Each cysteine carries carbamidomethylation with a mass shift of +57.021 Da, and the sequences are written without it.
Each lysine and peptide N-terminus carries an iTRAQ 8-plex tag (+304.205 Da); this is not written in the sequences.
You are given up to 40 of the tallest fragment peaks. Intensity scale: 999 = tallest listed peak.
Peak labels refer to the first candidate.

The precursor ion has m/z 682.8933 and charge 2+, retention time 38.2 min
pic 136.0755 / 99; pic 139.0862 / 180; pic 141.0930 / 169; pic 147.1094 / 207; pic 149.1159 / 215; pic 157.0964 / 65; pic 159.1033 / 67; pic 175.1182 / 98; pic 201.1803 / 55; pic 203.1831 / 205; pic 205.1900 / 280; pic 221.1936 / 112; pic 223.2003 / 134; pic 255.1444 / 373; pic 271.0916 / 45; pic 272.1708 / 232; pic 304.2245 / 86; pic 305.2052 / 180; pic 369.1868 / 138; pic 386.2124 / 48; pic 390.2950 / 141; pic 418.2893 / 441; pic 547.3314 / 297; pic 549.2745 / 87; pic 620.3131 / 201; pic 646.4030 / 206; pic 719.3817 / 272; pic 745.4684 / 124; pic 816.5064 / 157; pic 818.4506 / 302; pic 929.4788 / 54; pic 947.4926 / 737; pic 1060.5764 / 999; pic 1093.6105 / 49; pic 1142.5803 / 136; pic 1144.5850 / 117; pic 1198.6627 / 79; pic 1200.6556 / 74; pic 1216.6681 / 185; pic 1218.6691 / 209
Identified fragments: {"136.0755": "Y immonium", "175.1182": "y1", "255.1444": "y2-NH3", "272.1708": "y2", "369.1868": "y3-NH3", "386.2124": "y3", "390.2950": "a1", "418.2893": "b1", "547.3314": "b2", "549.2745": "y4", "620.3131": "y5", "646.4030": "b3", "719.3817": "y6", "745.4684": "b4", "816.5064": "b5", "818.4506": "y7", "929.4788": "y8-H2O", "947.4926": "y8", "1093.6105": "b7"}
Proposed sequence: IEVVAYNPR (confidence 99%)
Molecular formula: C55[13C]7H101N16[15N]O17
Error: -3.4 ppm
Termini: one end was not made by the enzyme
Residues whose order the peaks leave open: none

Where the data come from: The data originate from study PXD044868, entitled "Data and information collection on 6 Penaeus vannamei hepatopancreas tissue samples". The sample was prepared from Penaeus vannamei. Recorded for this sample: material: hepatopancreas; treatment: white spot syndrome virus infection; time: 12 h post infection. Cleaved with trypsin. Source instrument: Q Exactive HF.